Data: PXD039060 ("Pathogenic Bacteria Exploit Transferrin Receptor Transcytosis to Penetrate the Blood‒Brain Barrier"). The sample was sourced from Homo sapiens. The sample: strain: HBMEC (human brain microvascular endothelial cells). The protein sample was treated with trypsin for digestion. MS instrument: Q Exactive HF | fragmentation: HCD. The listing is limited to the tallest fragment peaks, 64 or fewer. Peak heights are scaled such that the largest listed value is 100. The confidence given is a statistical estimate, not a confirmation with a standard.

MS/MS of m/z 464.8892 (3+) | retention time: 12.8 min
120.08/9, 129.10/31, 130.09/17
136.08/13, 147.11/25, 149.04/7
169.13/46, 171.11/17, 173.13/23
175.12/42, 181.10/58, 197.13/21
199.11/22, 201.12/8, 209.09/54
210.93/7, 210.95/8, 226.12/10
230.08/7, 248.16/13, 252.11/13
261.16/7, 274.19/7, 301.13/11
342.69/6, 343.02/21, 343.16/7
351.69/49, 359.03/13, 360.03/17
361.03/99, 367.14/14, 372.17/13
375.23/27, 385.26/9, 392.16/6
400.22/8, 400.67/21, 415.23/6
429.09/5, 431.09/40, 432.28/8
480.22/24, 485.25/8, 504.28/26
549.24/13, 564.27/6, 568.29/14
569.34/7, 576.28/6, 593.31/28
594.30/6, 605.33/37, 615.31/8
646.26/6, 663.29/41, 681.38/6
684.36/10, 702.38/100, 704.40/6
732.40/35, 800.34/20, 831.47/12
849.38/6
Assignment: HNDIIHNENMR (0.99)
Modifications: none | Chemical formula: C56H89N21O19S | Theoretical neutral mass: 1391.6364 Da | Backbone bonds with an ion: 7 of 10 | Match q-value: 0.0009 | From protein: Ezrin (EZR, P15311) | Location: 549-559 | Peptide ends: one end was not made by the enzyme | Order not fixed by the main ion series: H1-N2, E8-M10
Annotated peaks:
120.08/9 = n/a, 129.10/31 = n/a, 130.09/17 = n/a
136.08/13 = n/a, 147.11/25 = n/a, 149.04/7 = n/a
169.13/46 = n/a, 171.11/17 = n/a, 173.13/23 = n/a
175.12/42 = y1, 181.10/58 = n/a, 197.13/21 = n/a
199.11/22 = n/a, 201.12/8 = n/a, 209.09/54 = n/a
210.93/7 = n/a, 210.95/8 = n/a, 226.12/10 = n/a
230.08/7 = n/a, 248.16/13 = n/a, 252.11/13 = b2
261.16/7 = n/a, 274.19/7 = n/a, 301.13/11 = n/a
342.69/6 = n/a, 343.02/21 = n/a, 343.16/7 = n/a
351.69/49 = n/a, 359.03/13 = n/a, 360.03/17 = n/a
361.03/99 = n/a, 367.14/14 = b3, 372.17/13 = n/a
375.23/27 = n/a, 385.26/9 = n/a, 392.16/6 = y6-17^2
400.22/8 = n/a, 400.67/21 = y6^2, 415.23/6 = n/a
429.09/5 = n/a, 431.09/40 = n/a, 432.28/8 = n/a
480.22/24 = b4, 485.25/8 = n/a, 504.28/26 = n/a
549.24/13 = y4, 564.27/6 = n/a, 568.29/14 = n/a
569.34/7 = n/a, 576.28/6 = b5-17, 593.31/28 = b5
594.30/6 = n/a, 605.33/37 = n/a, 615.31/8 = n/a
646.26/6 = y5-17, 663.29/41 = y5, 681.38/6 = n/a
684.36/10 = n/a, 702.38/100 = n/a, 704.40/6 = n/a
732.40/35 = n/a, 800.34/20 = y6, 831.47/12 = n/a
849.38/6 = n/a